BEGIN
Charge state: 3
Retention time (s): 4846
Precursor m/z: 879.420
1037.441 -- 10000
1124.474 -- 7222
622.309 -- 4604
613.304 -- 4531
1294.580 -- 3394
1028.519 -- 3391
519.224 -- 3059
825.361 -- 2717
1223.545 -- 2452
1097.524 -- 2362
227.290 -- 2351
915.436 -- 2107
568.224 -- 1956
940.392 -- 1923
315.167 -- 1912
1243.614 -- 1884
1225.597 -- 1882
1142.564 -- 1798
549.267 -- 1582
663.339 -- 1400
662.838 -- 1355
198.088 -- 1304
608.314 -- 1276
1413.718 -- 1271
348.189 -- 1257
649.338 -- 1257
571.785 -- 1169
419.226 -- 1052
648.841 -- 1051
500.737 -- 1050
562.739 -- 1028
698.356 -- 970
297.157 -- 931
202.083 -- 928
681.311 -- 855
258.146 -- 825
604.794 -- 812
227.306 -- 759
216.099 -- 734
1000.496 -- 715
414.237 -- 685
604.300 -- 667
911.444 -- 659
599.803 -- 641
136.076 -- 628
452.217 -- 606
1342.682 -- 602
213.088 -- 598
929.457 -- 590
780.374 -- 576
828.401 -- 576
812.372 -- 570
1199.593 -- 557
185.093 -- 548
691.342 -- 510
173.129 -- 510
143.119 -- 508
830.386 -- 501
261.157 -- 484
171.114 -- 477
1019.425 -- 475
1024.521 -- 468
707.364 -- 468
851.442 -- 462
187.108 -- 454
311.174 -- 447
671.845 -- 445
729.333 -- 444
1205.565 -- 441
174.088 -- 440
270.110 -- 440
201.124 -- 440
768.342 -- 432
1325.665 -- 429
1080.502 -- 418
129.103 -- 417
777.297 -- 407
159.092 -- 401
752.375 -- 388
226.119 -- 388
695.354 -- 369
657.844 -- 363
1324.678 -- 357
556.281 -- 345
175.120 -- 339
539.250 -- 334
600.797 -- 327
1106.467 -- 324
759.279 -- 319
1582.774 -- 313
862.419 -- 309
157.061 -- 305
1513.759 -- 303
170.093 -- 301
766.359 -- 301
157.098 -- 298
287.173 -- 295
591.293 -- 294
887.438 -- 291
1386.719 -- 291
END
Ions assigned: 261.157 [y(3)] | 348.189 [y(4)] | 419.226 [y(5)] | 568.224 [y(6)] | 681.311 [y(7)] | 768.342 [y(8)] | 825.361 [y(9)] | 940.392 [y(10)] | 1037.441 [y(11)] | 519.224 [y(11)++] | 1124.474 [y(12)] | 562.739 [y(12)++] | 1223.545 [y(13)] | 1294.580 [y(14)] | 202.083 [b(2)] | 315.167 [b(3)] | 414.237 [b(4)] | 608.314 [b(6)] | 695.354 [b(7)] | 752.375 [b(8)] | 915.436 [b(9)] | 1028.519 [b(10)] | 1142.564 [b(11)] | 571.785 [b(11)++] | 1243.614 [b(12)] | 622.309 [b(12)++] | 1342.682 [b(13)] | 671.845 [b(13)++] | 1413.718 [b(14)] | 707.364 [b(14)++] | 129.103 [y(1)-H2O] | 187.108 [y(2)-NH3] | 1019.425 [y(11)-H2O] | 1106.467 [y(12)-H2O] | 297.157 [b(3)-H2O] | 591.293 [b(6)-NH3] | 1225.597 [b(12)-H2O] | 613.304 [b(12)-H2O++] | 1324.678 [b(13)-H2O] | 1325.665 [b(13)-NH3] | 662.838 [b(13)-H2O++] | 698.356 [b(14)-H2O++] | 174.088 [a(2)] | 287.173 [a(3)] | 887.438 [a(9)] | 143.119 [internal-VA-CO] | 157.098 [internal-VG] | 171.114 [internal-VA] | 173.129 [internal-SL-CO] | 185.093 [internal-SP] | 198.088 [internal-NT-H2O] | 201.124 [internal-SL] | 213.088 [internal-PD] | 216.099 [internal-NT] | 258.146 [internal-AVS] | 270.110 [internal-PDG] | 136.076 [Y immonium] | 663.339 [b(13)-H2O++ 13C]
Match: NSLVGHSGYLNTVAVSPDGSLC(mmts)ASGGK
Assignment confidence: near certain, 99%
PTMs: methylthio (MMTS) blocking on C22; Calculated mass: 2635.2370 Da; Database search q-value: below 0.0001; Precursor neutral mass: 2635.238 Da; Residues the ladder does not order: N1-S2, G5-H6, G25-K27

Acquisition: Species of origin: Arabidopsis thaliana. Recorded for this sample: strain: Col-0; material: seedlings, 7-day-old; extract: streptavidin pull-down of biotinylated proteins, on-bead trypsin digest. Proteolytic enzyme: trypsin. The instrument in this experiment was Orbitrap Exploris 480; ions were fragmented by HCD.